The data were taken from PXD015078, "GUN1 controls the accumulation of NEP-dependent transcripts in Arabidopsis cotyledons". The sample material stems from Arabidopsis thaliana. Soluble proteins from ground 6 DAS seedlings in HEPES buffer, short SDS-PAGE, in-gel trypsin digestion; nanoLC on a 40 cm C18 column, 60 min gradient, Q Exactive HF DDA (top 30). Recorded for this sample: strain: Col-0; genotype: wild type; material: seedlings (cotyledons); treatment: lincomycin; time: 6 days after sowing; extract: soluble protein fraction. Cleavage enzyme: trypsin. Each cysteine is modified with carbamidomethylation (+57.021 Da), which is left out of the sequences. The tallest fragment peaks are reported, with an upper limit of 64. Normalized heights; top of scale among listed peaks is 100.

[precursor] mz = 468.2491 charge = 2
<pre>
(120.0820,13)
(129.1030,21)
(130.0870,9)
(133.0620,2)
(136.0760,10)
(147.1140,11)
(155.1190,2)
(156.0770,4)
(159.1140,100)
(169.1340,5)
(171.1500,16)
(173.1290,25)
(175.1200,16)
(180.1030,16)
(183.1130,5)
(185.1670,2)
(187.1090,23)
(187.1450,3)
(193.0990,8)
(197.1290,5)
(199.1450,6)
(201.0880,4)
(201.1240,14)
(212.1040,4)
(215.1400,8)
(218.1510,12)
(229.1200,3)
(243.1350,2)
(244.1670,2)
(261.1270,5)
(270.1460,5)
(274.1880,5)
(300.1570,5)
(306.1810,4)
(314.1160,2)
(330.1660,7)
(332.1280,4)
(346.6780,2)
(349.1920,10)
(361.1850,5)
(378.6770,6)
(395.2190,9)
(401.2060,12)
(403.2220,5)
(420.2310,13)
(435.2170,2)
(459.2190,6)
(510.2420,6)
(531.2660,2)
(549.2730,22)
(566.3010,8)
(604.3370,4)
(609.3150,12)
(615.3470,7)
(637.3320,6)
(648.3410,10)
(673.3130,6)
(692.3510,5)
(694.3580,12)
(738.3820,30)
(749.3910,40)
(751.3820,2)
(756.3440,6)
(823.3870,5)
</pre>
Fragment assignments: y1-H2O 129.1030 | y1-NH3 130.0870 | y1 147.1140 | a2 159.1140 | b2 187.1090 | internal EA 201.0880 | y2-NH3 201.1240 | y2 218.1510 | internal VE 229.1200 | b3-H2O 270.1460 | internal VEA 300.1570 | internal EAM-H2O 314.1160 | internal TVE 330.1660 | internal EAM 332.1280 | y3 349.1920 | internal TVEA 401.2060 | y4 420.2310 | y5-H2O 531.2660 | y5 549.2730 | y6 648.3410 | y7 749.3910
Shortlist:
* SVTVEAMAK	99%
PTMs: none; Calculated mass: 934.4794 Da; Bond coverage: 7 of 8; Order not fixed by the main ion series: S1-V2